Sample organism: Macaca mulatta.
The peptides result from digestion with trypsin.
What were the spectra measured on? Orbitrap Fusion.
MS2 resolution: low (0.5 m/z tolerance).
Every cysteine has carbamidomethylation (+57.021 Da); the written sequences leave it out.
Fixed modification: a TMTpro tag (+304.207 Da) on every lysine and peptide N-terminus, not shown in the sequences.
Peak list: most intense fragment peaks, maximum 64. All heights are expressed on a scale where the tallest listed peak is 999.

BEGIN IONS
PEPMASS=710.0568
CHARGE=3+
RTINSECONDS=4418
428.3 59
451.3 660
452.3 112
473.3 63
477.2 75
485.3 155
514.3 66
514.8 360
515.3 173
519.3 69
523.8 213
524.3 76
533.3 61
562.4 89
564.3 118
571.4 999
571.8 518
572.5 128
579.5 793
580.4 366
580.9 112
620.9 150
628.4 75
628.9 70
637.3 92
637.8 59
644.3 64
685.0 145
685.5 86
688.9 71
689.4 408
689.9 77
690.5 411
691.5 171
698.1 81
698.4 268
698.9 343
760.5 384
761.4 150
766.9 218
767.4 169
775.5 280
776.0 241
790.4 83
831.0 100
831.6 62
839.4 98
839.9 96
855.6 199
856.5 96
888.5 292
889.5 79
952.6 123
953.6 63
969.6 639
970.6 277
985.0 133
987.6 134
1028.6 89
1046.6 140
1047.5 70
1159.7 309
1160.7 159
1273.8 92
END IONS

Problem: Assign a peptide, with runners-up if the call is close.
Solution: GDSPVQGTINFEQK, probability 99%

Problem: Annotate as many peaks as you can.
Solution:
mz,ion
451.3,y1 +K
579.5,y2 +Q
855.6,y4 +FE
428.3,y4(2+)
969.6,y5 +N
485.3,y5(2+)
620.9,y8(2+) +GTI
685.0,y9(2+) +Q
477.2,b2 +GD
564.3,b3 +S
760.5,b5 +PV
888.5,b6 +Q
473.3,b7(2+) +G
1046.6,b8 +T
523.8,b8(2+)
1159.7,b9 +I
1273.8,b10 +N
637.3,b10(2+)
775.5,b12(2+) +FE
839.4,b13(2+) +Q
562.4,y2-NH3
690.5,y3-H2O
952.6,y5-NH3
1028.6,b8-H2O
514.8,b8-H2O(2+)
571.4,b9-H2O(2+)
628.4,b10-H2O(2+)
452.3,y1 isotope
691.5,y3-H2O isotope
761.4,b5 isotope
856.5,y4 isotope
889.5,b6 isotope
953.6,y5-NH3 isotope
970.6,y5 isotope
1047.5,b8 isotope
1160.7,b9 isotope

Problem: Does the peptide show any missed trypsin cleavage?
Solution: No missed cleavages.

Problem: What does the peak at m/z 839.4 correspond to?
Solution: m/z 839.4, ion b13(2+), the first 13 residues (GDSPVQGTINFEQ), charge 2+.

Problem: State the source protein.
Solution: Superoxide dismutase [Cu-Zn] (SOD1, Q8HXQ0), residues 11 to 24.

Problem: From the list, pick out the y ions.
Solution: y1, y2, y4, y5, y8 and y9.